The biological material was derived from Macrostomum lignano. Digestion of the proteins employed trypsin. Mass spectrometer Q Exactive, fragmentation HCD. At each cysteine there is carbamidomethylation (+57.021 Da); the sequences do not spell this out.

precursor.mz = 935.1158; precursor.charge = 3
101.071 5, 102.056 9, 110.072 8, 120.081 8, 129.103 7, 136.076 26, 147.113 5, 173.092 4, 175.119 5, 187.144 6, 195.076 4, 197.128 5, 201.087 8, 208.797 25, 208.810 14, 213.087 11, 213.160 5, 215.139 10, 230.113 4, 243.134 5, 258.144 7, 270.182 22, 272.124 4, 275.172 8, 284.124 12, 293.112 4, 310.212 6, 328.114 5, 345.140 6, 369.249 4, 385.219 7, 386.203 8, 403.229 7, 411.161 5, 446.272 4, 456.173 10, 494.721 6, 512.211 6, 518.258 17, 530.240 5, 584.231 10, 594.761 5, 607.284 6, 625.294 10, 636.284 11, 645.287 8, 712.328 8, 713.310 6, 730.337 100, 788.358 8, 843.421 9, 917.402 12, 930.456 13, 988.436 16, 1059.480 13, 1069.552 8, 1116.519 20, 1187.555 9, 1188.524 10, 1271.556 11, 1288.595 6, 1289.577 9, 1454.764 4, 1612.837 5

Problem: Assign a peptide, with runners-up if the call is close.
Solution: ASHDTLYEAAETLLTAGESIPDDQQK (high)

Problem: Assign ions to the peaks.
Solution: 101.07 immonium Q, 102.06 immonium E, 110.07 immonium H, 129.10 y1-H2O, 136.08 immonium Y, 147.11 y1, 173.09 TA internal, 187.14 TL-CO internal, 197.13 TL-H2O internal, 201.09 EA internal, 213.09 PD internal, 215.14 TL internal, 230.11 TAG internal, 258.14 y2-NH3, 272.12 EAA internal, 275.17 y2, 293.11 YE internal, 328.11 PDD internal, 345.14 AGES internal, 385.22 y3-H2O, 386.20 y3-NH3, 403.23 y3, 411.16 b4, 456.17 PDDQ internal, 494.72 b9 2+, 512.21 b5, 518.26 y4, 530.24 b10 2+, 584.23 PDDQQ internal, 594.76 b11 2+, 607.28 b6-H2O, 625.29 b6, 636.28 b12-H2O 2+, 645.29 b12 2+, 712.33 y6-H2O, 713.31 y6-NH3, 730.34 y6, 788.36 b7, 843.42 y7, 917.40 b8, 930.46 y8, 988.44 b9, 1059.48 b10, 1116.52 y10, 1187.56 y11, 1188.52 b11, 1271.56 b12-H2O, 1288.60 y12, 1289.58 b12

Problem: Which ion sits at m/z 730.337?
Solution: The peak at m/z 730.337 is the ion y6, which here means the last 6 residues (PDDQQK), charge 1+.

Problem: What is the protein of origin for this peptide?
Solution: BTB domain-containing protein (A0A1I8HIE9), residues 423 to 448 (not unique: other genes encoding it, 5).